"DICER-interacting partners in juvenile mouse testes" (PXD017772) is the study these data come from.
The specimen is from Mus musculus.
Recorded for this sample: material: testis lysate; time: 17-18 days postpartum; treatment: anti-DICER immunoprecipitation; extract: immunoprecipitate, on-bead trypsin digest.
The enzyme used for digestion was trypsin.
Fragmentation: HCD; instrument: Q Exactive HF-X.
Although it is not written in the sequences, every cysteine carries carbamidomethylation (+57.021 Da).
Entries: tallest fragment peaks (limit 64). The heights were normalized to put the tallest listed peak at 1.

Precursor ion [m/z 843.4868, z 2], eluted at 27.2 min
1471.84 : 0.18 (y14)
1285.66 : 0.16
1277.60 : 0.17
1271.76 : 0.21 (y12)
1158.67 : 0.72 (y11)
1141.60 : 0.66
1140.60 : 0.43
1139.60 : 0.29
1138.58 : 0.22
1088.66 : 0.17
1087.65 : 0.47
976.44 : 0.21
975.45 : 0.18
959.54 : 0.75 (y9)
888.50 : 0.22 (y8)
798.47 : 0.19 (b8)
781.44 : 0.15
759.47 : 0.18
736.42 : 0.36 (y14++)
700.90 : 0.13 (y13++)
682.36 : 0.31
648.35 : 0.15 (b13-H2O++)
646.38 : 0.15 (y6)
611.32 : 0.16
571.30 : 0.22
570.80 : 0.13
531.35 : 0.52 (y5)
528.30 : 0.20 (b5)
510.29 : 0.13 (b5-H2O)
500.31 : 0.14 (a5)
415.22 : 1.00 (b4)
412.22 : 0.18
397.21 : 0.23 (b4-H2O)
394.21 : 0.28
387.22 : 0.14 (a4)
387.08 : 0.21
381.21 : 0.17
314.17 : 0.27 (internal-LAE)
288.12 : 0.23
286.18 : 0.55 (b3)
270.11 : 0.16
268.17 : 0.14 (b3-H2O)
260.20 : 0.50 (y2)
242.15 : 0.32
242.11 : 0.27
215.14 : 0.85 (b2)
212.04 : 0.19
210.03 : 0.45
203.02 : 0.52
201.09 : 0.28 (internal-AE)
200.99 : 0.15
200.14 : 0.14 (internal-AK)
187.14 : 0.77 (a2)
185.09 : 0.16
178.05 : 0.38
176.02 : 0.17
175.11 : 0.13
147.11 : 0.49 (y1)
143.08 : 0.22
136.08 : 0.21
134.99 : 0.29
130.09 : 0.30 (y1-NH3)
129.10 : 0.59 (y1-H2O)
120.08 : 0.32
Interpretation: TLAEIAKAELDGTILK, 99%
Modified residues: none; Chemical formula: C75H132N18O25; Theoretical neutral mass: 1684.9611 Da; Precursor mass error: -1.2 ppm; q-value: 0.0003; Protein match: Paraspeckle component 1 (Pspc1, Q8R326); Protein's organism: Mus musculus; Measured neutral mass: 1684.959 Da; Residues whose order the peaks leave open: T1-L2, A6-K7, E9-L10, G12-I14